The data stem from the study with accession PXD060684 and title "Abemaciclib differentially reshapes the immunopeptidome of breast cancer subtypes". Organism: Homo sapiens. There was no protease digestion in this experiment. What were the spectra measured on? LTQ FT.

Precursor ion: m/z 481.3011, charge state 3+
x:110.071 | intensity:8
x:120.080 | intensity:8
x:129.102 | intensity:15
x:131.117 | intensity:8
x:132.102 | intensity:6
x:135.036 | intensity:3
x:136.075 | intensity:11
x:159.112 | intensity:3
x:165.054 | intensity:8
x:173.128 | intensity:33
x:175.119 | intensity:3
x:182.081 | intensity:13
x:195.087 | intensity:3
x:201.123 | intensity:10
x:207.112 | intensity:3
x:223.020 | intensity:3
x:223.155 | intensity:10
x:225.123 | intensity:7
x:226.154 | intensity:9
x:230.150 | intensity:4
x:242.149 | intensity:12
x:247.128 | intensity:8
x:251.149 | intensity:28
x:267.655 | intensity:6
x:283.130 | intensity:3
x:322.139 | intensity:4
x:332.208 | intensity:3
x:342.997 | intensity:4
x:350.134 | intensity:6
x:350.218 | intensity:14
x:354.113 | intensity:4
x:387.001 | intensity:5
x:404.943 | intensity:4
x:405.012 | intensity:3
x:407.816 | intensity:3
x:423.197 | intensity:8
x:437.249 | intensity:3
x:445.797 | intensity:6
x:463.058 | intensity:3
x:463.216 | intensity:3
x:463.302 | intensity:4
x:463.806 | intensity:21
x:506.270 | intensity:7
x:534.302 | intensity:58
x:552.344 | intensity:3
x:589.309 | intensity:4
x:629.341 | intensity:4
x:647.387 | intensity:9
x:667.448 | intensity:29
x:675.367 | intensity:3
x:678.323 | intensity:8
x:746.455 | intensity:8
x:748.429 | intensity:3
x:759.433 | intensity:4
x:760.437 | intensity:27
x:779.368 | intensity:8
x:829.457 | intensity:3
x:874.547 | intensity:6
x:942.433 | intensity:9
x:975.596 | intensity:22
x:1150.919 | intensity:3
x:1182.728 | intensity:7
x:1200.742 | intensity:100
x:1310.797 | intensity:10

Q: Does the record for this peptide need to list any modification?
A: No, none.

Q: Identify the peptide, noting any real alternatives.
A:
1. IQPKTKVIPYVR, probability 0.99

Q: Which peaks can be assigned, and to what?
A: y1 (175.119), y3 (437.249), y4 (534.302), y4^2 (267.655), y5 (647.387), y6 (746.455), y7 (874.547), y8 (975.596), y9^2 (552.344), y10 (1200.742), b2 (242.149), y10-H2O (1182.728), y11-H2O (1310.797), b2-NH3 (225.123), b8-H2O^2 (445.797), int PK (226.154), int KT (230.150), int PKTKVI (667.448), imm(Y) (136.075)

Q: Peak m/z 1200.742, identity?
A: It is y10 at m/z 1200.742: the last 10 residues (PKTKVIPYVR), charge 1+.

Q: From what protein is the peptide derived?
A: Alpha-S2-casein (CSN1S2, P02663, Bos taurus), residues 209 to 220.

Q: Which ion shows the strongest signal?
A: The peak at m/z 1200.742 is the ion y10, which here means the last 10 residues (PKTKVIPYVR), charge 1+.